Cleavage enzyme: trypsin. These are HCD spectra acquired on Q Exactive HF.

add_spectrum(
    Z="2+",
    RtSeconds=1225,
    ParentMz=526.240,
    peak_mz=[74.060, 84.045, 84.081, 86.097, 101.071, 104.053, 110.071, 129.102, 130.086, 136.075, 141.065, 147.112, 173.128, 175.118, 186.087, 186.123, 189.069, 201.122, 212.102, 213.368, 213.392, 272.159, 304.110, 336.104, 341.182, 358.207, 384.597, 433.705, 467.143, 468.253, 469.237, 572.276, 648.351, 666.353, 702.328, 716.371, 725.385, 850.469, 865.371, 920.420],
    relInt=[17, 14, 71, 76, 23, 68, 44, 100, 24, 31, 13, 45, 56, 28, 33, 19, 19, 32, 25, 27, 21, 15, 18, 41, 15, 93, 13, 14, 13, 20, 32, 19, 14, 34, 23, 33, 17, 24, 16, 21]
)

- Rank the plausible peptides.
  MGM[Oxidation]MVQPNK (0.98)

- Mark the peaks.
  84.045  imm(Q-NH3)
84.081  imm(K-NH3)
101.071  imm(Q)
104.053  imm(M)
129.102  y1-H2O
130.086  y1-NH3
147.112  y1
189.069  b2
336.104  b3
341.182  y3-NH3
358.207  y3
467.143  b4
468.253  y4-H2O
469.237  y4-NH3
716.371  y6
920.420  y8

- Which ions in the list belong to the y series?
  y1, y3, y6 and y8.

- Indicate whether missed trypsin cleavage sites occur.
  The peptide contains none.